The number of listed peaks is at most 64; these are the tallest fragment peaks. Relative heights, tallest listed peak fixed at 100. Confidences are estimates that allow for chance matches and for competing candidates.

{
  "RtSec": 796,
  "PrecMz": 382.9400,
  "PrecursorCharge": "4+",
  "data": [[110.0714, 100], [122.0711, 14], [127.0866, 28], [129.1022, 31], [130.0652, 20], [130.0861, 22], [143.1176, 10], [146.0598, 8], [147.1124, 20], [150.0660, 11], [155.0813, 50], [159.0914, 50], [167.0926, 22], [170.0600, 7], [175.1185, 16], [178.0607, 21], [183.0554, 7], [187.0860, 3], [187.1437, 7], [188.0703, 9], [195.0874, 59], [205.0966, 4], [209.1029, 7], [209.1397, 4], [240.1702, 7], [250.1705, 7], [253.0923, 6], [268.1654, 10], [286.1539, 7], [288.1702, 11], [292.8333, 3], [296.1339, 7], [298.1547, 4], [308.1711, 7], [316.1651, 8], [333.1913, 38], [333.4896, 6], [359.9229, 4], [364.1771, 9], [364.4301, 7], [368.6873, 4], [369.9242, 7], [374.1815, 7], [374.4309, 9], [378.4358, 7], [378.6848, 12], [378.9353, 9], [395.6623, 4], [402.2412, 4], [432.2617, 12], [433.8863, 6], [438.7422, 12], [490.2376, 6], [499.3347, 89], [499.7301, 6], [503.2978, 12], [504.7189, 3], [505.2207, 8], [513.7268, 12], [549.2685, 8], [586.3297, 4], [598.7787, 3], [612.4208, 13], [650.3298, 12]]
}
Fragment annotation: 147.1124 is y1, 333.1913 is y2, 432.2617 is y3, 503.2978 is y4, 438.7422 is y7++, 292.8333 is y7+++, 368.6873 is y12++++, 195.0874 is b2, 296.1339 is b3, 395.6623 is b7++, 513.7268 is b9++, 598.7787 is b11++, 129.1022 is y1-H2O, 130.0861 is y1-NH3, 316.1651 is y2-NH3, 504.7189 is b9-H2O++, 505.2207 is b9-NH3++, 167.0926 is a2, 378.4358 is precursor-H2O++++, 378.6848 is precursor-NH3++++, 209.1029 is internal-HA, 253.0923 is internal-DH, 286.1539 is internal-VW, 308.1711 is internal-VHA, 110.0714 is immonium H, 159.0914 is immonium W, 378.9353 is precursor-NH3++++ M+1
First choice: GHTNQDHVHAVWK
Confidence in the match: very strong
PTMs: none | Mass error: -1.4 ppm | Source protein: Transcription termination factor 2 (TTF2, Q9UNY4) | Protein positions: 525-537 | Residues whose order the peaks leave open: N4-D6, V8-H9

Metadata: Taxonomy: Homo sapiens. The sample: method: label-free. Protein cleavage by trypsin. Peptides were fragmented with HCD.